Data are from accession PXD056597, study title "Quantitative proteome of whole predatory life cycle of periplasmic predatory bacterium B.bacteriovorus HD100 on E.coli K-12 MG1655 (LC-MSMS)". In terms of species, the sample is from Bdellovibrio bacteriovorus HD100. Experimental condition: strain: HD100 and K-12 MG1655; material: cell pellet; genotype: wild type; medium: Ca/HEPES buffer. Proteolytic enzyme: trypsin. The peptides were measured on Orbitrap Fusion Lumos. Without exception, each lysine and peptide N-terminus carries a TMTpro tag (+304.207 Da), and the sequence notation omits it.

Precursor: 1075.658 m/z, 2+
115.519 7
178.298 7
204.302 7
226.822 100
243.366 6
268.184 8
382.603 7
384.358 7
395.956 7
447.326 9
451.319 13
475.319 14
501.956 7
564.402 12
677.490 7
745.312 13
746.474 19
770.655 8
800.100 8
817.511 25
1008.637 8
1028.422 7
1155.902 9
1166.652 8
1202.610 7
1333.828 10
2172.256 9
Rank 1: GITGIAPEVSLMILK
Match confidence: 99%
Formula: C86[13C]14H174N18[15N]4O26S
Calculated monoisotopic mass: 2149.3041 Da
Intensity explained: 34%
Cleavages seen: 7 of 14
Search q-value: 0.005
Protein: Serine protease/subtilase (Bd1283, Q6MNH2)
Organism: Bdellovibrio bacteriovorus
Observed mass: 2149.301 Da
Peak labels:
mz,ion
447.326,a2
451.319,y1
475.319,b2
564.402,y2
677.490,y3
746.474,b5
817.511,b6
1008.637,y6
1333.828,y9